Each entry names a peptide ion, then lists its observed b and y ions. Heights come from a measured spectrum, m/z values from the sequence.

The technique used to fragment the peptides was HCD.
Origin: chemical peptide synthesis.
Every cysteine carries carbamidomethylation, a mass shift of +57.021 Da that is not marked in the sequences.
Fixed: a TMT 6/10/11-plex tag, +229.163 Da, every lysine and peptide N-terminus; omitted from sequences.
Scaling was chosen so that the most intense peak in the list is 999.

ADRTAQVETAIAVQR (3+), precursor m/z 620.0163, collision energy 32
636.841(999) (b(10)++)
175.119(843) (y(1))
728.901(780) (b(12)++)
693.383(593) (b(11)++)
550.799(531) (b(8)++)
601.322(437) (b(9)++)
473.283(406) (y(4))
758.452(406) (y(7))
586.367(312) (y(5))
436.743(281) (b(6)++)
657.404(281) (y(6))
887.495(250) (y(8))
416.234(219) (b(2))
286.671(187) (b(3)++)
721.907(187) (y(13)++)
486.277(156) (b(7)++)
778.436(156) (b(13)++)
337.195(125) (b(4)++)
372.714(125) (b(5)++)
402.246(125) (y(3))
779.421(125) (y(14)++)
842.465(125) (b(14)++)
303.178(94) (y(2))
986.563(94) (y(9))
301.207(31) (b(1))
593.333(31) (y(11)++)

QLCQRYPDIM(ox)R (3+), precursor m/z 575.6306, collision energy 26
645.827(999) (b(8)++)
435.238(320) (y(3))
175.119(120) (y(1))
458.255(120) (b(5)++)
702.369(120) (b(9)++)
775.886(120) (b(10)++)
539.787(80) (b(6)++)
647.318(80) (y(5))
810.381(40) (y(6))

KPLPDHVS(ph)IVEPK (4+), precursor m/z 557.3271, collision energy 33
473.328(999) (y(2))
505.326(440) (b(5)++)
573.855(370) (b(6)++)
382.906(260) (b(6)+++)
602.371(240) (y(3))
471.595(180) (b(8)+++)
237.168(170) (y(2)++)
701.440(160) (y(4))
376.276(140) (y(1))
415.929(140) (b(7)+++)
585.327(120) (b(11)+++)
294.218(100) (b(1)++)
542.312(100) (b(10)+++)
623.390(60) (b(7)++)
399.286(40) (b(3)++)
509.290(30) (b(9)+++)
814.524(30) (y(5))
587.428(20) (b(1))
981.522(10) (y(6))

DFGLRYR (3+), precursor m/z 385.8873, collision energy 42
345.197(999) (b(1))
175.119(599) (y(1))
406.232(330) (y(6)++)
338.182(310) (y(2))
549.287(240) (b(3))
492.266(210) (b(2))
332.698(90) (y(5)++)
304.187(30) (y(4)++)
247.645(20) (y(3)++)
409.740(20) (b(5)++)
491.271(20) (b(6)++)
662.371(20) (b(4))
664.389(10) (y(5))

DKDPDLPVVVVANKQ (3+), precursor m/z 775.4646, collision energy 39
515.284(999) (b(5)++)
409.245(729) (b(3)++)
620.353(370) (b(7)++)
571.827(360) (b(6)++)
669.887(360) (b(8)++)
689.414(280) (y(4))
788.483(190) (y(5))
719.421(180) (b(9)++)
1029.562(150) (b(5))
618.377(130) (y(3))
817.482(130) (b(3))
887.551(130) (y(6))
504.334(80) (y(2))
986.620(80) (y(7))
345.197(70) (b(1))
1142.646(70) (b(6))
768.956(50) (b(10)++)
818.490(40) (b(11)++)
1182.741(40) (y(9))
1085.688(30) (y(8))
147.076(20) (y(1))
457.771(20) (b(4)++)
543.348(20) (y(8)++)
705.930(20) (y(11)++)
351.731(10) (b(2)++)
1295.825(10) (y(10))
1338.767(10) (b(8))
1507.905(10) (y(12))